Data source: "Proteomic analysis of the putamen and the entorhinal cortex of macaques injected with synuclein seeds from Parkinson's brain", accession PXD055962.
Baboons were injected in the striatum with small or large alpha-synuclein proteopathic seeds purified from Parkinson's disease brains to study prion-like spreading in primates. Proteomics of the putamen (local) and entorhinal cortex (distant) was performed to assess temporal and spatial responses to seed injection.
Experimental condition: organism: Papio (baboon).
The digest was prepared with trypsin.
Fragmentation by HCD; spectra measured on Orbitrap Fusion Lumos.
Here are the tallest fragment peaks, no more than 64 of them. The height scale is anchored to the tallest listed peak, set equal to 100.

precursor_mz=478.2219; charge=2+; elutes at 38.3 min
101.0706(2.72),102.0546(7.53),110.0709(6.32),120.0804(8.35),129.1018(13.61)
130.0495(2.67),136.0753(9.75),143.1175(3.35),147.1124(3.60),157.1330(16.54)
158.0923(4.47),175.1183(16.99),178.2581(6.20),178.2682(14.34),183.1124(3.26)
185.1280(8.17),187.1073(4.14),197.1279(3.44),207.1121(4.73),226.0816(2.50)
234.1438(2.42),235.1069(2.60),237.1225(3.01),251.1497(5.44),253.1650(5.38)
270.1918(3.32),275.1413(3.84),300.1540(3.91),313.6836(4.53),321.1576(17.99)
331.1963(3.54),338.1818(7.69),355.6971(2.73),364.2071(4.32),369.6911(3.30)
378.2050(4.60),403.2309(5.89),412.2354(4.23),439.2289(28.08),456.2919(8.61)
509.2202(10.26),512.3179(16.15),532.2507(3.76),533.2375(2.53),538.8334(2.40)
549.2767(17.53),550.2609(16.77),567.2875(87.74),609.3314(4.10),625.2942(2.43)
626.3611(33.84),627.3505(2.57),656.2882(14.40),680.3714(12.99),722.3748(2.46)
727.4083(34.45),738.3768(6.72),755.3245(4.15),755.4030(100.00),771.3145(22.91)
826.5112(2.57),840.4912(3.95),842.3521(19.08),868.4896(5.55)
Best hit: IADFGMC(pam)K (high, 90%)
Theoretical neutral mass: 954.4303 Da
Error: -1.1 ppm
Share of listed intensity explained: 20%
Precursor neutral mass: 954.429 Da
Assignments:
101.0706(2.72) ?,102.0546(7.53) ?,110.0709(6.32) ?,120.0804(8.35) imm F,129.1018(13.61) y1-H2O+
130.0495(2.67) ?,136.0753(9.75) ?,143.1175(3.35) ?,147.1124(3.60) y1+,157.1330(16.54) a2+
158.0923(4.47) ?,175.1183(16.99) ?,178.2581(6.20) ?,178.2682(14.34) ?,183.1124(3.26) ?
185.1280(8.17) b2+,187.1073(4.14) ?,197.1279(3.44) ?,207.1121(4.73) ?,226.0816(2.50) ?
234.1438(2.42) ?,235.1069(2.60) ?,237.1225(3.01) ?,251.1497(5.44) ?,253.1650(5.38) ?
270.1918(3.32) ?,275.1413(3.84) ?,300.1540(3.91) b3+,313.6836(4.53) ?,321.1576(17.99) y2+
331.1963(3.54) ?,338.1818(7.69) ?,355.6971(2.73) ?,364.2071(4.32) ?,369.6911(3.30) ?
378.2050(4.60) ?,403.2309(5.89) ?,412.2354(4.23) ?,439.2289(28.08) ?,456.2919(8.61) ?
509.2202(10.26) y4+,512.3179(16.15) ?,532.2507(3.76) ?,533.2375(2.53) ?,538.8334(2.40) ?
549.2767(17.53) ?,550.2609(16.77) ?,567.2875(87.74) ?,609.3314(4.10) ?,625.2942(2.43) ?
626.3611(33.84) ?,627.3505(2.57) ?,656.2882(14.40) y5+,680.3714(12.99) ?,722.3748(2.46) ?
727.4083(34.45) ?,738.3768(6.72) ?,755.3245(4.15) ?,755.4030(100.00) ?,771.3145(22.91) y6+
826.5112(2.57) ?,840.4912(3.95) ?,842.3521(19.08) y7+,868.4896(5.55) ?